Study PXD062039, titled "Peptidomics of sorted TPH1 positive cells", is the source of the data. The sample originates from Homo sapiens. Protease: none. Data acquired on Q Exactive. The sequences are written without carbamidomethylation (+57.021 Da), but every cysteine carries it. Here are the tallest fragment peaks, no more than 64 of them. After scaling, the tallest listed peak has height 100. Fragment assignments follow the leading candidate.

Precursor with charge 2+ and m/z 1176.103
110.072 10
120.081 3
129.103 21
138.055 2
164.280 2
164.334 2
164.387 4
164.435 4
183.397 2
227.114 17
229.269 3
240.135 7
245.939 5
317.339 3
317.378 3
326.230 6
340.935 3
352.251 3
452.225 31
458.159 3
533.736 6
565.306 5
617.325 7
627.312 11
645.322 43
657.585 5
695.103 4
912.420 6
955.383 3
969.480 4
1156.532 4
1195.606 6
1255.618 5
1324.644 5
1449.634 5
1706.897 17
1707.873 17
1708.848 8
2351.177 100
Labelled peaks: 110.07: immonium H | 227.11: y2 | 452.23: y4 | 565.31: y5 | 617.33: a5 | 627.31: b5-H2O | 645.32: b5 | 912.42: y8 | 1195.61: y11 | 1324.64: y12 | 1706.90: y16 | 2351.18: precursor
Peptide: [-17.0265]-QLEKYPATLEGLLSEMLPQHA
Confidence: 0.90
Modified residues: cyclisation to pyroglutamate on the N-terminus | Calculated mass: 2350.1879 Da | Matched intensity: 65% | Backbone bonds with an ion: 7 of 20 | Source protein: Promotilin (MLN, P12872) | Residues the ladder does not order: Q1-Y5, P6-L9, G11-L13, S14-M16, P18-Q19, H20-A21